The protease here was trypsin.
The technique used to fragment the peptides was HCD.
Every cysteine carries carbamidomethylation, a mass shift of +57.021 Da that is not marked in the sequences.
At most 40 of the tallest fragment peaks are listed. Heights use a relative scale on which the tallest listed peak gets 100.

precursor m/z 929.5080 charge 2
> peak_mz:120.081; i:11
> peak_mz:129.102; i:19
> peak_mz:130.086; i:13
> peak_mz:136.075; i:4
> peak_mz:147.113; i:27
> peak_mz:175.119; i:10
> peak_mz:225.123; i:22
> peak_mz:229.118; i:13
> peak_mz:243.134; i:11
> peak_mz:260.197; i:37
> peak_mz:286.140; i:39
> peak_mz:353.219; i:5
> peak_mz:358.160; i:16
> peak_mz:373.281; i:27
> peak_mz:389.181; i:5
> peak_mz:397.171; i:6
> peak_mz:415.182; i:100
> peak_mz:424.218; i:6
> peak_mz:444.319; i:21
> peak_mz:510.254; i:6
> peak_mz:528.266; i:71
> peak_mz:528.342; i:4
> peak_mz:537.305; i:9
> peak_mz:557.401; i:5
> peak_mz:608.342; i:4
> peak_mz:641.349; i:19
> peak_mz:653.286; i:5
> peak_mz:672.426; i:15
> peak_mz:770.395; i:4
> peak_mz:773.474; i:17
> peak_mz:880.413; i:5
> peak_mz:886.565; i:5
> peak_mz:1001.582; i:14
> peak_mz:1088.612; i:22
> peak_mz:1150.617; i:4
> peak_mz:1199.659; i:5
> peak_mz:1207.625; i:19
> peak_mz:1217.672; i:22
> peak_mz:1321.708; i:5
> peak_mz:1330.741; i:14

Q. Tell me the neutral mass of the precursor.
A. Neutral mass = 2 × (m/z − 1.00728) = 1857.001 Da.

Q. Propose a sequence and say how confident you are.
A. (ac)-SLDGLLESDLTDLAILK
Assignment confidence: high

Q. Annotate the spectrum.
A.
- y1-18, 129.10
- y1-17, 130.09
- y1, 147.11
- b2-18, 225.12
- int(LD), 229.12
- b2, 243.13
- y2, 260.20
- int(LDG), 286.14
- b3, 358.16
- y3, 373.28
- b4-18, 397.17
- b4, 415.18
- y4, 444.32
- b5-18, 510.25
- b5, 528.27
- y5, 557.40
- b6, 641.35
- y6, 672.43
- b7, 770.40
- y7, 773.47
- y8, 886.57
- y9, 1001.58
- y10, 1088.61
- y11-18, 1199.66
- y11, 1217.67
- y12, 1330.74

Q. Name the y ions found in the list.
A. y1, y2, y3, y4, y5, y6, y7, y8, y9, y10, y11 and y12.

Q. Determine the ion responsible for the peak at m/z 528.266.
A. At m/z 528.266 the ion is b5, which denotes the first 5 residues (SLDGL), charge 1+.